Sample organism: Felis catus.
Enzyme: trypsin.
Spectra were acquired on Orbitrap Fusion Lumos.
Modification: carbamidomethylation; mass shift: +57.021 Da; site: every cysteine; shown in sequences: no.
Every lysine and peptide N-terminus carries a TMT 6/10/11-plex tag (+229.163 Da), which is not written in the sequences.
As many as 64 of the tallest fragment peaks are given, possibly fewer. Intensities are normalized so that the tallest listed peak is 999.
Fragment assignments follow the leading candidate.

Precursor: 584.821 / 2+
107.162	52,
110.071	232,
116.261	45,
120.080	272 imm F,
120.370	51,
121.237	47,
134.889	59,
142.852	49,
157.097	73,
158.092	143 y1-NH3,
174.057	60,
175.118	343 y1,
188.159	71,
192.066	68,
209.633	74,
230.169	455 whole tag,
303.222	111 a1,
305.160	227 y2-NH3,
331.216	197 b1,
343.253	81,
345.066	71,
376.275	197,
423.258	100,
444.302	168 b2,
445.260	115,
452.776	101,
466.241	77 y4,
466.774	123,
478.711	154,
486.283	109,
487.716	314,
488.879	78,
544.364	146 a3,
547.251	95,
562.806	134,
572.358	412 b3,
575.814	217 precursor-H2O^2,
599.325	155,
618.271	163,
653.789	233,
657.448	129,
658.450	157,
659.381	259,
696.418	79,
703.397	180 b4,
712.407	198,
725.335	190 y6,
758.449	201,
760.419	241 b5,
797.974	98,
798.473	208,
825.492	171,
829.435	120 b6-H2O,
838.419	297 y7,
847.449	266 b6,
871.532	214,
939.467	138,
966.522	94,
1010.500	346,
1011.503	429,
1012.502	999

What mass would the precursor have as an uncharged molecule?
By the relation M = (m/z − 1.00728) × 2, M is 1167.627 Da.

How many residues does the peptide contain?
Peptide length = 8 residues.

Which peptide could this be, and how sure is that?
  TIQMGSFR (0.99)

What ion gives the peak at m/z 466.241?
m/z 466.241, ion y4, the last 4 residues (GSFR), charge 1+.